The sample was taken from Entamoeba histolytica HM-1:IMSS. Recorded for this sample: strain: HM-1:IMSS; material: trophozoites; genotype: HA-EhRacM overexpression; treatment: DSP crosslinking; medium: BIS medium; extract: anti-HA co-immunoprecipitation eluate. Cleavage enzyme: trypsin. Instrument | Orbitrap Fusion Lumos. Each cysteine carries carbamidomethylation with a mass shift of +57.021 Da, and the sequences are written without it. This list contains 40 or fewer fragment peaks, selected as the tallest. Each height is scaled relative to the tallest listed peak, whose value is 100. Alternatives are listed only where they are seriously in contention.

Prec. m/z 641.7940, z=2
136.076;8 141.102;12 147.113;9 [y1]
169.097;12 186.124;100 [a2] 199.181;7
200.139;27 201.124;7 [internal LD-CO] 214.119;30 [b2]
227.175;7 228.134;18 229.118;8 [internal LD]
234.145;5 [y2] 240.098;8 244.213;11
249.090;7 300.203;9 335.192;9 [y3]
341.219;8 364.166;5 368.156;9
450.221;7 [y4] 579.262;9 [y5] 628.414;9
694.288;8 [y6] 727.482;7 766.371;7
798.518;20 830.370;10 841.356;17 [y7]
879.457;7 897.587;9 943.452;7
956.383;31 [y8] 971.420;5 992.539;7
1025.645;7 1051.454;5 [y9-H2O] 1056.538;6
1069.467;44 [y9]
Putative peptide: NVLDFDEDTSK (0.99)
Modifications: none
Formula: C54H83N13O23
Theoretical neutral mass: 1281.5725 Da
Matched intensity: 53%
Bond coverage: 9 of 10
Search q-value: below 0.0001
Source protein: Adaptor protein (AP) family protein (EHI_013040, B1N2V8)
Residues: 620-630
Protein's organism: Entamoeba histolytica
Precursor neutral mass: 1281.573 Da
Residues the ladder does not order: N1-V2
Probably co-isolated: EQQVAVIVIQR (2+), giving y5 (628.414); y6 (727.482); y7 (798.518); y8 (897.587); y9 (1025.645)